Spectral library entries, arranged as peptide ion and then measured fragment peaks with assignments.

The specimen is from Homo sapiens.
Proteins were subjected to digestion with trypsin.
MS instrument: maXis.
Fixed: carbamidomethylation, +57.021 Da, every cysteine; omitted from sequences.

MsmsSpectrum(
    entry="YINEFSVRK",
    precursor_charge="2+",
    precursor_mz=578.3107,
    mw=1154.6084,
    peak_mz=[249.157, 349.203, 391.182, 429.732, 440.750, 458.241, 485.157, 489.312, 490.252, 497.281, 498.199, 508.284, 521.220, 521.835, 549.278, 556.324, 570.197, 620.331, 627.358, 632.298, 636.385, 645.313, 650.267, 651.321, 670.359, 708.383, 732.392, 748.410, 750.465, 765.426, 879.470, 913.476, 939.481, 1003.517, 1004.520, 1096.472, 1115.590, 1137.562, 1155.609, 1473.752],
    int=[6, 5, 6, 8, 8, 5, 5, 13, 7, 4, 5, 4, 6, 7, 6, 6, 7, 4, 5, 5, 31, 7, 5, 5, 5, 10, 5, 7, 5, 20, 46, 5, 6, 8, 15, 6, 8, 15, 100, 9],
    ion=["a2", "", "", "", "", "", "", "y4", "", "", "", "", "", "", "", "", "", "", "", "", "y5", "", "", "", "", "", "", "y6-NH3", "", "y6", "y7", "", "", "", "", "", "", "", "precursor", ""]
)
Reliability: confident